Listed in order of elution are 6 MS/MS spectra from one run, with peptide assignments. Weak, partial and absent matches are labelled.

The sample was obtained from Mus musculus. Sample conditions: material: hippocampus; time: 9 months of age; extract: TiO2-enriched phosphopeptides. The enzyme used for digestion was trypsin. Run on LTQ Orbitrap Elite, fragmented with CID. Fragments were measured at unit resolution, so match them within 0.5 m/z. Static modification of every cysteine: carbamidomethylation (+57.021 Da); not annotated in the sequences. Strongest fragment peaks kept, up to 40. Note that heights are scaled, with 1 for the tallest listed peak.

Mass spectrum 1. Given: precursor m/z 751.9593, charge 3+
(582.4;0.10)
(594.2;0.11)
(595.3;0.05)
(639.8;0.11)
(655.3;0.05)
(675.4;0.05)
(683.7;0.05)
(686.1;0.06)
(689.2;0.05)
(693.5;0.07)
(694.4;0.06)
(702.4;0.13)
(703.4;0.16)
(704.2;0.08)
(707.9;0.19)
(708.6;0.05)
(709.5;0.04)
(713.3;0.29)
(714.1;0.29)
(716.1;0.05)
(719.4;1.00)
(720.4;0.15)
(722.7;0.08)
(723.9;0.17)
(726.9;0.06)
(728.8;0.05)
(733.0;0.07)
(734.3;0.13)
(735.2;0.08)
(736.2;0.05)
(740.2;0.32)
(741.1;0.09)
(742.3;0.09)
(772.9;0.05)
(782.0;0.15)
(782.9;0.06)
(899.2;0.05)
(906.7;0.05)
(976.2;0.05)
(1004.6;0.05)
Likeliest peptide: QGDET(ph)PS(ph)TNNGSDDEKTGLK with an M+1 precursor
Match probability: 10%
Also possible: QGDET(ph)PSTNNGS(ph)DDEKTGLK with an M+1 precursor, 10%; QGDET(ph)PST(ph)NNGSDDEKTGLK with an M+1 precursor, 5%
Positional isomers that this scan does not fully resolve.
Ion assignments (best match): 719.4 -> prec-H3PO4+++, 639.8 -> y12++, 582.4 -> y11++ or b11-H3PO4++, 675.4 -> y6, 976.2 -> b8, 772.9 -> y15-H3PO4++

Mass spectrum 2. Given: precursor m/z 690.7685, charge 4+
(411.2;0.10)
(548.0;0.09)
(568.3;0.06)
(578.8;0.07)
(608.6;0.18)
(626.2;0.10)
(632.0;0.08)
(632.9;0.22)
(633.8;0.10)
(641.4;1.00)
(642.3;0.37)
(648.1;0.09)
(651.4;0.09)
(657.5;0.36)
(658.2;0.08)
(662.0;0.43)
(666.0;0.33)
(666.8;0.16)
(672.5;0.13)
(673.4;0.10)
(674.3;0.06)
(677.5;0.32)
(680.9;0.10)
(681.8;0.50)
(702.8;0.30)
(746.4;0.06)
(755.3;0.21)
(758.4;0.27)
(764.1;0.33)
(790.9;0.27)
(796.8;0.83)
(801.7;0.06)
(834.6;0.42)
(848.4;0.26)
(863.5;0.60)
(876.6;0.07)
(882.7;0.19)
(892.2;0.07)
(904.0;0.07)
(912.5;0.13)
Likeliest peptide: N(deam)GSLDS(ph)PGKQDAEDEEDEEDEKDK
Match probability: 85%
Matched intensity: 41%
Protein: Nuclear migration protein nudC (Nudc, O35685)
Taxon: Mus musculus
Ion assignments: 796.8 -> y20+++, 863.5 -> y22+++, 834.6 -> y21+++, 764.1 -> b15-H3PO4++, 702.8 -> y18+++, 790.9 -> y13++, 848.4 -> y14++, 755.3 -> y12++, 882.7 -> y23+++, 912.5 -> y15++, 626.2 -> b12++, 651.4 -> y16+++, 892.2 -> y7

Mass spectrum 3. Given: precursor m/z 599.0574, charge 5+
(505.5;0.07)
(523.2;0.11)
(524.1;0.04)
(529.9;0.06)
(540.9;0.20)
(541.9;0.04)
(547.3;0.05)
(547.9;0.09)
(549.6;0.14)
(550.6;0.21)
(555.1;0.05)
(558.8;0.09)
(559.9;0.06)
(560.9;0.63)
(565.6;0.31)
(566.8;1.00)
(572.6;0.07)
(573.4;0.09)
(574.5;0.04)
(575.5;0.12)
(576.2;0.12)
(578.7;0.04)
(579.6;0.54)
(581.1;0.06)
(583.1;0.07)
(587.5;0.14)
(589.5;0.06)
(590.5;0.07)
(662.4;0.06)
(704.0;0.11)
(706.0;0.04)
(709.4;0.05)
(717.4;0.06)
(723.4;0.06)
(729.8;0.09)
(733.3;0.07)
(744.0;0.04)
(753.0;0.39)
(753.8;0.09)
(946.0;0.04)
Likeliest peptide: KAEGAGTEEEGT(ph)PKES(ph)EPQAAADATEVK with an M+1 precursor
Match probability: 35%
Also possible: KAEGAGT(ph)EEEGT(ph)PKESEPQAAADATEVK with an M+1 precursor, 25%; KAEGAGT(ph)EEEGTPKES(ph)EPQAAADATEVK with an M+1 precursor, 10%
Positional isomers that this scan does not fully resolve.
Ion assignments (best match): 579.6 -> prec-H3PO4^5, 729.8 -> b20+++, 662.4 -> y6, 547.3 -> y5

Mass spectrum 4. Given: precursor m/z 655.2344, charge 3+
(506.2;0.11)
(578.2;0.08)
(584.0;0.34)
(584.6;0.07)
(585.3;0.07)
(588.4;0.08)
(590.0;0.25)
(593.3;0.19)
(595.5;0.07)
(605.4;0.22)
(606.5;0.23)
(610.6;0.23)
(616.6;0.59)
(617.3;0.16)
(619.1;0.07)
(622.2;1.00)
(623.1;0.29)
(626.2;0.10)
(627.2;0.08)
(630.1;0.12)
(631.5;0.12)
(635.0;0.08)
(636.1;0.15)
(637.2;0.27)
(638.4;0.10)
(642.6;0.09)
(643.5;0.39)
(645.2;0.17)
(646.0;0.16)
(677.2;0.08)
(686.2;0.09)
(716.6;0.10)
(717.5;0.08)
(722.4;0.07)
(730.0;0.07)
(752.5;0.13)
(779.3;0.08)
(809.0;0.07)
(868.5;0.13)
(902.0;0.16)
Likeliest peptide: none found

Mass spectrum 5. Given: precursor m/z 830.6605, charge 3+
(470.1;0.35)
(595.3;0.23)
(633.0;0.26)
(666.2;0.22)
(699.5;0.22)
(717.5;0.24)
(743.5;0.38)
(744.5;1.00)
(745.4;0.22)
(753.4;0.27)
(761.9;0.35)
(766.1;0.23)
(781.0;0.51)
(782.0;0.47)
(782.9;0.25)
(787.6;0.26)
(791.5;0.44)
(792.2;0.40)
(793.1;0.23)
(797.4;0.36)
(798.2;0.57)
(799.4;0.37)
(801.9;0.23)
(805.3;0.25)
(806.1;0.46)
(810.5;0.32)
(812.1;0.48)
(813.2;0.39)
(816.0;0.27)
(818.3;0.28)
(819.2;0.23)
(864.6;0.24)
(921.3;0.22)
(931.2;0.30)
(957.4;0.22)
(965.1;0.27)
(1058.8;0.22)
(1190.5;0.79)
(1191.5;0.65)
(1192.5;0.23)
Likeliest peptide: DNLTLWTS(ph)DTQGDEAEAGEGGEN with an M+1 precursor
Match probability: 10%
Also possible: DNLTLWTSDT(ph)QGDEAEAGEGGEN with an M+1 precursor, 10%; DNLTLWT(ph)SDTQGDEAEAGEGGEN with an M+1 precursor, 5%
Positional isomers that this scan does not fully resolve.
Ion assignments (best match): 797.4 -> prec-H3PO4+++, 761.9 -> y8, 816.0 -> y9-NH3, 633.0 -> y7, 864.6 -> b15++ or y17-H2O++

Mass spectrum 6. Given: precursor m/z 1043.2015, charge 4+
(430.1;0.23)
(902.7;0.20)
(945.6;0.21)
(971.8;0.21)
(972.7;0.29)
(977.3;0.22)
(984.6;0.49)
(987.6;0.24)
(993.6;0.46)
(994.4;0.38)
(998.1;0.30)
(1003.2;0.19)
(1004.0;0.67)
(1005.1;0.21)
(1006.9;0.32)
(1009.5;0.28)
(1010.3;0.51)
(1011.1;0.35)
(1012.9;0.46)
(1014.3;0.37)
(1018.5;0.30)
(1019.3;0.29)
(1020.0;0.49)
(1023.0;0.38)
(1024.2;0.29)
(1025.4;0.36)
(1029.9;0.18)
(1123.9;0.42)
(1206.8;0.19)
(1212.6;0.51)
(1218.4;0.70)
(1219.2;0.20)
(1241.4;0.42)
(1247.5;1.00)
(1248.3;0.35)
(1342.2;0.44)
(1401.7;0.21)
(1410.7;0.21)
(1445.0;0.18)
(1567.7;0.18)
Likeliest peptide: unassigned